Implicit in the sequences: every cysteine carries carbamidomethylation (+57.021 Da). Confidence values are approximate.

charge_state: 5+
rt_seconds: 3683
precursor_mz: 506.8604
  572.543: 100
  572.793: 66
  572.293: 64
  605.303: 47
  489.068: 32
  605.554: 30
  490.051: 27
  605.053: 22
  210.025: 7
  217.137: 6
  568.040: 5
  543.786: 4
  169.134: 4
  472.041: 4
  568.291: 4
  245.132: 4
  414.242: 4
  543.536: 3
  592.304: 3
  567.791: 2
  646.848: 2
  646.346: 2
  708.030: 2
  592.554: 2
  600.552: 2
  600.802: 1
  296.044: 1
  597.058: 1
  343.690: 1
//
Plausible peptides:
1. IMDTNEEERVKGITVEVGRAHF | 60%
Measured neutral mass: 2529.266 Da
Annotation: 217.137 [a_2]; 245.132 [b_2]; 343.690 [y_6(2+)]

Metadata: Sample species: Chlamydomonas reinhardtii. The sample: run type: fraction series; strain: UTEX 90; material: whole-cell native extract; treatment: DSSO crosslinking (0.5 mM, 1 hour); extract: size exclusion chromatography fraction of native extract; fraction: SEC fraction 15. The digest was prepared with chymotrypsin. Mass spectrometer Orbitrap Fusion Lumos, fragmentation CID.